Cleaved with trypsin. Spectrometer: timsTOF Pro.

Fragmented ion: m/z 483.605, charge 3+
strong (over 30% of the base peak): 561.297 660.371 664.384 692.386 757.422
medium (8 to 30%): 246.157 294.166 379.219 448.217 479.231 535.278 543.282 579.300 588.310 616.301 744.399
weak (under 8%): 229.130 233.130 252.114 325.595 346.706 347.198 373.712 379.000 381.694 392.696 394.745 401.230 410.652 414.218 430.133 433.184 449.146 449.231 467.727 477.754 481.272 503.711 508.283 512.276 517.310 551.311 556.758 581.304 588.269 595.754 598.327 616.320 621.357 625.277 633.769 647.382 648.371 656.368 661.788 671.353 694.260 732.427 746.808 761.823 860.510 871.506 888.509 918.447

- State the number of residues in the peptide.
  The peptide has 13 residues.

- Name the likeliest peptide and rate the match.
  RHPSTLPVISDAR
How sure: confident, 99%
Alternatives: none in contention

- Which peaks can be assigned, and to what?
  y2-NH3 229.13, y2 246.16, b2 294.17, y7++ 379.22, y4 448.22, int. PVISD 512.28, y5 561.30, b5 579.30, y6 660.37, b6 692.39, y7 757.42, a8 860.51, b8 888.51